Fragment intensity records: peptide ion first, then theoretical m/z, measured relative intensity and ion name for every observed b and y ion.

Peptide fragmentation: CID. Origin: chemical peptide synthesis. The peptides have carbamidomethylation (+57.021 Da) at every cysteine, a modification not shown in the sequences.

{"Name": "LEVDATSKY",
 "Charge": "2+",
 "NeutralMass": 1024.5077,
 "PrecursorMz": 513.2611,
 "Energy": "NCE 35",
 "mz_values": [182.081, 243.134, 285.150, 310.176, 342.202, 392.198, 397.208, 422.724, 457.229, 498.256, 528.266, 569.293, 629.314, 684.320, 716.346, 783.388, 844.441, 912.431],
 "intensity_values": [0.150, 0.560, 0.020, 0.040, 0.090, 0.040, 0.090, 0.110, 0.070, 0.160, 0.050, 0.100, 0.060, 0.340, 0.060, 1.000, 0.300, 0.060],
 "ann": ["y1", "b2", "y5^2", "y2", "b3", "y7^2", "y3", "b8^2", "b4", "y4", "b5", "y5", "b6", "y6", "b7", "y7", "b8", "y8"]}

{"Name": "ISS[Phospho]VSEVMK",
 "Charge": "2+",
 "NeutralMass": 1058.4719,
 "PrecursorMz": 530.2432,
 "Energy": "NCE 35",
 "mz_values": [201.123, 253.636, 278.153, 346.686, 368.122, 377.222, 430.185, 467.190, 473.701, 506.264, 554.222, 593.296, 683.265, 692.365, 782.333, 859.363, 913.374, 946.395],
 "intensity_values": [0.370, 0.020, 0.270, 0.010, 0.110, 0.190, 0.080, 0.130, 0.380, 0.330, 0.030, 1.000, 0.010, 0.290, 0.220, 0.970, 0.080, 0.630],
 "ann": ["b2", "y4^2", "y2", "y6^2", "b3", "y3", "y7^2", "b4", "y8^2", "y4", "b5", "y5", "b6", "y6", "b7", "y7", "b8", "y8"]}

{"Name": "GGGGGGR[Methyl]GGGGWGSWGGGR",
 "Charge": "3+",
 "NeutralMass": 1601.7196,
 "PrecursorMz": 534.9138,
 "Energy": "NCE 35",
 "mz_values": [172.072, 175.119, 229.093, 232.140, 266.635, 286.115, 289.162, 310.151, 314.152, 338.662, 342.662, 343.136, 346.183, 371.173, 431.701, 460.212, 464.213, 488.723, 492.723, 513.253, 517.234, 532.263, 545.744, 570.274, 619.295, 627.296, 629.279, 630.803, 657.790, 659.313, 676.316, 684.317, 686.300, 687.824, 714.811, 716.335, 741.339, 744.846, 862.395, 927.418, 984.439, 1071.471],
 "intensity_values": [0.020, 0.020, 0.040, 0.010, 0.070, 0.040, 0.130, 0.060, 0.020, 0.050, 0.010, 0.010, 0.930, 0.040, 0.150, 0.060, 1.000, 0.050, 0.370, 0.150, 0.140, 0.040, 0.030, 0.030, 0.410, 0.040, 0.290, 0.040, 0.200, 0.150, 0.980, 0.070, 0.040, 0.330, 0.010, 0.150, 0.180, 0.210, 0.030, 0.110, 0.050, 0.040],
 "ann": ["b3", "y1", "b4", "y2", "y5^2", "b5", "y3", "y6^2", "b9^2", "y7^2", "b10^2", "b6", "y4", "b11^2", "y8^2", "y9^2", "b12^2", "y10^2", "b13^2", "b7", "y11^2", "y5", "y12^2", "b8", "y6", "b9", "b15^2", "y13^2", "b16^2", "y14^2", "y7", "b10", "b17^2", "y15^2", "b18^2", "y16^2", "b11", "y17^2", "y8", "b12", "b13", "b14"]}

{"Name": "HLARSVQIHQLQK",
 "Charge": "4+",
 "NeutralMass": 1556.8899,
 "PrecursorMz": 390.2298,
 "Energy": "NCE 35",
 "mz_values": [147.113, 239.648, 251.150, 258.661, 275.171, 283.164, 302.515, 322.187, 327.190, 332.698, 348.202, 360.877, 383.732, 396.727, 428.583, 436.590, 447.761, 453.269, 471.269, 474.284, 478.288, 497.296, 516.314, 521.799, 540.812, 585.828, 642.370, 653.373, 654.381, 792.448, 905.532],
 "intensity_values": [0.267, 0.067, 0.300, 0.167, 0.100, 0.033, 0.033, 0.100, 0.167, 0.067, 0.467, 0.033, 0.900, 0.800, 0.367, 0.433, 0.100, 0.733, 1.000, 0.800, 0.300, 0.067, 0.400, 0.533, 0.033, 0.667, 0.400, 0.100, 0.033, 0.100, 0.133],
 "ann": ["y1", "b4^2", "b2", "y4^2", "y2", "b5^2", "b8^3", "b3", "y5^2", "b6^2", "b9^3", "y9^3", "y6^2", "b7^2", "b11^3", "y11^3", "y7^2", "b8^2", "b12^3", "y12^3", "b4", "y8^2", "y4", "b9^2", "y9^2", "b10^2", "b11^2", "y5", "y11^2", "b7", "b8"]}

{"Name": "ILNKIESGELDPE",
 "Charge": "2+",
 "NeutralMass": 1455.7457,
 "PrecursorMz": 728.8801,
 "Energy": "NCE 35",
 "mz_values": [227.175, 245.113, 360.140, 469.313, 473.224, 549.314, 582.397, 602.267, 606.827, 615.796, 655.354, 659.288, 672.338, 711.440, 746.320, 798.472, 855.493, 875.363, 984.536, 988.447, 1097.620, 1116.542, 1212.647, 1230.585],
 "intensity_values": [0.010, 0.370, 0.090, 0.040, 0.020, 0.030, 0.070, 0.020, 0.060, 0.030, 0.120, 0.060, 0.010, 0.240, 0.080, 0.090, 0.030, 0.060, 0.120, 0.030, 0.200, 0.010, 1.000, 0.040],
 "ann": ["b2", "y2", "y3", "b4", "y4", "b10^2", "b5", "y5", "b11^2", "y11^2", "b12^2", "y6", "y12^2", "b6", "y7", "b7", "b8", "y8", "b9", "y9", "b10", "y10", "b11", "y11"]}

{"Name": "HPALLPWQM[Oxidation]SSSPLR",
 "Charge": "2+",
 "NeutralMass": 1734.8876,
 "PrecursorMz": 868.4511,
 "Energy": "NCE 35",
 "mz_values": [288.203, 532.324, 602.793, 751.395, 793.387, 799.922, 1204.578, 1317.662, 1430.746, 1501.783],
 "intensity_values": [0.167, 0.222, 0.111, 0.056, 0.056, 0.667, 1.000, 0.111, 0.167, 0.833],
 "ann": ["y2", "b5", "y10^2", "y13^2", "y7", "y14^2", "y10", "y11", "y12", "y13"]}

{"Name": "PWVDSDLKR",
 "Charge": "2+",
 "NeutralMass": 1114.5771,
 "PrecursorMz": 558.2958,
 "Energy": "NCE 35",
 "mz_values": [175.119, 266.166, 284.139, 303.214, 383.208, 416.298, 471.240, 498.235, 509.769, 531.325, 585.267, 618.357, 700.294, 733.384, 813.378, 832.452, 941.473, 1018.532],
 "intensity_values": [0.050, 0.020, 0.480, 0.020, 0.110, 0.150, 0.020, 0.160, 0.280, 0.060, 0.020, 0.250, 0.090, 0.500, 0.030, 1.000, 0.070, 0.100],
 "ann": ["y1", "y4^2", "b2", "y2", "b3", "y3", "b8^2", "b4", "y8^2", "y4", "b5", "y5", "b6", "y6", "b7", "y7", "b8", "y8"]}

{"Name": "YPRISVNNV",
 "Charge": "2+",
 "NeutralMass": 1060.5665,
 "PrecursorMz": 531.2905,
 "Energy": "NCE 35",
 "mz_values": [232.129, 346.172, 415.730, 417.224, 445.241, 449.759, 472.751, 617.341, 645.357, 716.409, 801.458, 830.452, 898.510, 944.495],
 "intensity_values": [0.070, 0.090, 0.050, 0.090, 0.040, 0.130, 1.000, 0.060, 0.040, 0.280, 0.030, 0.240, 0.010, 0.050],
 "ann": ["y2", "y3", "b7^2", "b3", "y4", "y8^2", "b8^2", "b5", "y6", "b6", "y7", "b7", "y8", "b8"]}

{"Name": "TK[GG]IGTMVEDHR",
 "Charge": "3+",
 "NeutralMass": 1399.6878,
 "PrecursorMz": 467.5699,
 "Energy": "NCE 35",
 "mz_values": [156.593, 172.600, 175.119, 214.106, 229.142, 257.653, 278.627, 308.177, 312.178, 328.162, 344.193, 373.697, 393.682, 423.231, 427.205, 444.206, 457.277, 472.716, 487.752, 514.298, 529.258, 545.266, 556.247, 613.795, 615.346, 650.327, 655.316, 746.387, 786.356, 845.455, 944.425, 974.498, 1089.525],
 "intensity_values": [0.100, 0.040, 0.170, 0.090, 0.040, 0.020, 0.070, 0.060, 0.540, 0.400, 0.280, 0.050, 0.150, 0.210, 0.340, 0.120, 0.210, 0.060, 0.050, 0.040, 0.880, 0.060, 1.000, 0.060, 0.260, 0.080, 0.430, 0.620, 0.070, 0.070, 0.020, 0.020, 0.030],
 "ann": ["y2^2", "b2^2", "y1", "y3^2", "b3^2", "b4^2", "y4^2", "b5^2", "y2", "y5^2", "b2", "b6^2", "y6^2", "b7^2", "y3", "y7^2", "b3", "y8^2", "b8^2", "b4", "y9^2", "b9^2", "y4", "b10^2", "b5", "y10^2", "y5", "b6", "y6", "b7", "y8", "b8", "b9"]}

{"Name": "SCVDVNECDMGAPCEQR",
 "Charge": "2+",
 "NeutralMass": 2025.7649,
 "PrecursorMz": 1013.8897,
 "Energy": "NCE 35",
 "mz_values": [432.220, 462.165, 561.234, 675.277, 689.304, 760.341, 804.319, 817.362, 890.358, 948.403, 964.350, 970.374, 1063.430, 1079.377, 1210.417, 1223.460, 1267.439, 1338.476, 1352.503, 1466.546, 1565.614, 1595.559, 1680.641, 1724.602, 1852.661],
 "intensity_values": [0.010, 0.020, 0.030, 0.010, 1.000, 0.100, 0.040, 0.220, 0.010, 0.090, 0.020, 0.010, 0.070, 0.040, 0.060, 0.100, 0.040, 0.310, 0.050, 0.140, 0.030, 0.010, 0.040, 0.010, 0.020],
 "ann": ["y3", "b4", "b5", "b6", "y5", "y6", "b7", "y7", "y15^2", "y8", "b8", "y16^2", "y9", "b9", "b10", "y10", "b11", "b12", "y11", "y12", "y13", "b14", "y14", "b15", "b16"]}

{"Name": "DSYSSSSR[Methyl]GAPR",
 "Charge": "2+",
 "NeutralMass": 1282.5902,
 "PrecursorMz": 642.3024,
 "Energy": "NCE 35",
 "mz_values": [272.172, 400.230, 541.273, 570.347, 584.789, 627.226, 884.374, 1012.433],
 "intensity_values": [0.010, 0.030, 0.010, 0.010, 1.000, 0.020, 0.010, 0.040],
 "ann": ["y2", "y4", "y10^2", "y5", "y11^2", "b6", "b8", "b10"]}

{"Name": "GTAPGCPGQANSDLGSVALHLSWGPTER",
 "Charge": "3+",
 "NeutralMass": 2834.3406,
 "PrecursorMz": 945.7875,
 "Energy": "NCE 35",
 "mz_values": [544.218, 559.283, 811.936, 832.395, 869.450, 1005.506, 1082.538, 1146.572, 1226.587, 1255.098, 1303.624],
 "intensity_values": [0.020, 0.010, 0.020, 0.020, 1.000, 0.040, 0.010, 0.390, 0.020, 0.020, 0.070],
 "ann": ["b6", "y5", "y15^2", "y7", "y16^2", "y19^2", "y9", "y22^2", "y23^2", "y24^2", "y25^2"]}